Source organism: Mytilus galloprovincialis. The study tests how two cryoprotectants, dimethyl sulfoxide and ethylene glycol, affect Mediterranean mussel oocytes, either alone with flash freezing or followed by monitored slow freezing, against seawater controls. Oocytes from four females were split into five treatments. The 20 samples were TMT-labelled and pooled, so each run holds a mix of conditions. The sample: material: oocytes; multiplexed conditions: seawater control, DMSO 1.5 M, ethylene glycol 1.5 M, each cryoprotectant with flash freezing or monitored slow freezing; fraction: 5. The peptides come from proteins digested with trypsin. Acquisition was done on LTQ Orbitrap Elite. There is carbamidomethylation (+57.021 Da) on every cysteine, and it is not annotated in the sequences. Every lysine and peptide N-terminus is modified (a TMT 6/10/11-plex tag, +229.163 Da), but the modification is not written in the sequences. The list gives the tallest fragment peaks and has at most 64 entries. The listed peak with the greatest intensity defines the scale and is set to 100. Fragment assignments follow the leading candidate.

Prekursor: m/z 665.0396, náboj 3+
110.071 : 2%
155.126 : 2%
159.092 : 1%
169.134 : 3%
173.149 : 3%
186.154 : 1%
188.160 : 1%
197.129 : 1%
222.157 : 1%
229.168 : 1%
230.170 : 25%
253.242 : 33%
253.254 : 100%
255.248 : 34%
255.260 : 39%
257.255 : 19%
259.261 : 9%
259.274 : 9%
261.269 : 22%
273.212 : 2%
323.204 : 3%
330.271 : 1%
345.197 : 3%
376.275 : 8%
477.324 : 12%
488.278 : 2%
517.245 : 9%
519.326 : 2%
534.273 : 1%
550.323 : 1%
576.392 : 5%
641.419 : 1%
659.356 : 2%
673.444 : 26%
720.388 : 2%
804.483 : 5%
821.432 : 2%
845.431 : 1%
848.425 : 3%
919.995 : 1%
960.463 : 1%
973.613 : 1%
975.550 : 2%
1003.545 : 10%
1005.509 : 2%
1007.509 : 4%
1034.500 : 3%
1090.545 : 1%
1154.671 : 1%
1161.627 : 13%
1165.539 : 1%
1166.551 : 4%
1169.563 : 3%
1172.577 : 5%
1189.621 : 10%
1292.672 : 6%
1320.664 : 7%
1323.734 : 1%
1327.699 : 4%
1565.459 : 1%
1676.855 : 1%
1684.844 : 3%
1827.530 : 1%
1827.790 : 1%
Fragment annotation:
| m/z | ion |
|---|---|
| 673.44 | y4 |
| 230.17 | cleaved tag |
| 1161.63 | a6 |
| 477.32 | y2 |
| 1003.55 | b5 |
| 1189.62 | b6 |
| 517.25 | b3 |
| 376.28 | y1 |
| 1320.66 | b7 |
| 1292.67 | a7 |
| 804.48 | y5 |
| 576.39 | y3 |
| 345.20 | b1 |
| 975.55 | a5 |
| 659.36 | p-NH3^3 |
| 159.09 | Imm-W |
Match: DGDKEWMPVTK
Probability correct: 0.99
Chemical formula: C81[13C]12H148N17[15N]3O25S | Calculated monoisotopic mass: 1992.0959 Da | Precursor mass error: +0.5 ppm | Matched intensity: 30% | Protein match: Small ribosomal subunit protein uS5 (MGAL_10B072750, A0A8B6HN22) | Position in protein: 99-109 | Protein's organism: Mytilus galloprovincialis | Stretches of unproven order: G2-D3, K4-E5